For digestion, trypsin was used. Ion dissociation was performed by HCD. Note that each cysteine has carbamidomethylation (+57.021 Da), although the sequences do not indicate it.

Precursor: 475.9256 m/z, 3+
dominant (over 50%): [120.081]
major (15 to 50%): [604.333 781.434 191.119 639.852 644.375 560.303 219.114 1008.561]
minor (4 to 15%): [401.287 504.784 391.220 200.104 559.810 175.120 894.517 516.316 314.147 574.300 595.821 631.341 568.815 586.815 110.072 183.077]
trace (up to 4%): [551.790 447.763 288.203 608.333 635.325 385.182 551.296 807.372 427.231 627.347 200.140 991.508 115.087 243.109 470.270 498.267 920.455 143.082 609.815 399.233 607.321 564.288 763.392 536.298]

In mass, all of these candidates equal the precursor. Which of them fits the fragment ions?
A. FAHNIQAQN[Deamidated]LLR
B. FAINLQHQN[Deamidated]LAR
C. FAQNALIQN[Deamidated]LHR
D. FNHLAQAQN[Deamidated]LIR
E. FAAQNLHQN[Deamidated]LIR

Choice E (FAAQNLHQN[Deamidated]LIR).

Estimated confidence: 0.98
Fragment annotation: 175.120 is y1, 288.203 is y2, 401.287 is y3, 516.316 is y4, 644.375 is y5, 781.434 is y6, 391.220 is y6^2, 894.517 is y7, 447.763 is y7^2, 1008.561 is y8, 504.784 is y8^2, 568.815 is y9^2, 604.333 is y10^2, 639.852 is y11^2, 219.114 is b2, 627.347 is y5-17, 560.303 is y9-17^2, 595.821 is y10-17^2, 631.341 is y11-17^2, 191.119 is a2, 115.087 is int. AA-28, 143.082 is int. AA, 200.104 is int. AQ, 243.109 is int. QN, 314.147 is int. AQN, 385.182 is int. AAQN, 427.231 is int. AQNL, 110.072 is immonium H, 120.081 is immonium F